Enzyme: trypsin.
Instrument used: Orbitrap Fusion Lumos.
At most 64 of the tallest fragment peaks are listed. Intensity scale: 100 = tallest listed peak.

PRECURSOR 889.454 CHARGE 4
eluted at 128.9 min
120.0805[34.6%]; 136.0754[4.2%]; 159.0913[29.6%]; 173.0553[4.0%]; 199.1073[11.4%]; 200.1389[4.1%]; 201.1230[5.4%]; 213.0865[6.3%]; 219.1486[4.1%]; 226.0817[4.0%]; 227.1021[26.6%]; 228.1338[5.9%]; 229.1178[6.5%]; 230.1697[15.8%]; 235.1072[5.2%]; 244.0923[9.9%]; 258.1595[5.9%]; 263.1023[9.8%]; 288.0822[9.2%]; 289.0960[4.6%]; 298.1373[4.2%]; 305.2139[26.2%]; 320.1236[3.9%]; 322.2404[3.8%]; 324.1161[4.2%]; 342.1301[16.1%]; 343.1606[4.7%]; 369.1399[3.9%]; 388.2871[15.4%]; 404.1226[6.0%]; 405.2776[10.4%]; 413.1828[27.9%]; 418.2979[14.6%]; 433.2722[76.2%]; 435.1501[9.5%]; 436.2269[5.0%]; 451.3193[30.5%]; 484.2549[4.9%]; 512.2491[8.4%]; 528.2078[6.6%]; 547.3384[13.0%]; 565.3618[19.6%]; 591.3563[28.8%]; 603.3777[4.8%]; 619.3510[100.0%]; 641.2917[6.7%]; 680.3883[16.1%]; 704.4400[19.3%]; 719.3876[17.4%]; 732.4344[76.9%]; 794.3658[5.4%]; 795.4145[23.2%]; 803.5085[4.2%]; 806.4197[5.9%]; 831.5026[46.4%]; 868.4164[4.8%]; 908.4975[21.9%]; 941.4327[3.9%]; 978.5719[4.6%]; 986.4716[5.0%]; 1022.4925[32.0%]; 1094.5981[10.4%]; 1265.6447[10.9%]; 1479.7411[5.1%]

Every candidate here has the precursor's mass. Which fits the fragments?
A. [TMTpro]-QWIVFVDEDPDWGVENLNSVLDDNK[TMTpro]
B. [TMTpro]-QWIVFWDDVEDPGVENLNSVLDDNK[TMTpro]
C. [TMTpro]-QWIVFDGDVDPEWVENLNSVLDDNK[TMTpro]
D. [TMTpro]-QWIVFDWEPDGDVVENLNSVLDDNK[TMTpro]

[TMTpro]-QWIVFDGDVDPEWVENLNSVLDDNK[TMTpro], choice C.

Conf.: 99%
Fragment assignments: y1 451.3193, y2 565.3618, y3 680.3883, y4 795.4145, y5 908.4975, y7 1094.5981, b1 433.2722, b2 619.3510, b3 732.4344, b4 831.5026, b5 978.5719, b8 1265.6447, b10 1479.7411, a1 405.2776, a2 591.3563, a3 704.4400, a4 803.5085, int(DG) 173.0553, int(PE-CO) 199.1073, int(NL-CO) 200.1389, int(VE-CO) 201.1230, int(DP) 213.0865, int(EN-H2O) 226.0817, int(PE) 227.1021, int(NL) 228.1338, int(VE) 229.1178, int(FD-CO) 235.1072, int(EN) 244.0923, int(FD) 263.1023, int(DGD) 288.0822, int(FDG) 320.1236, int(DPE-H2O) 324.1161, int(DPE) 342.1301, int(VEN) 343.1606, int(PEW) 413.1828, int(FDGD) 435.1501, int(PEWV) 512.2491, int(DPEW) 528.2078, int(PEWVE) 641.2917, imm F 120.0805, imm W 159.0913, intact tag 305.2139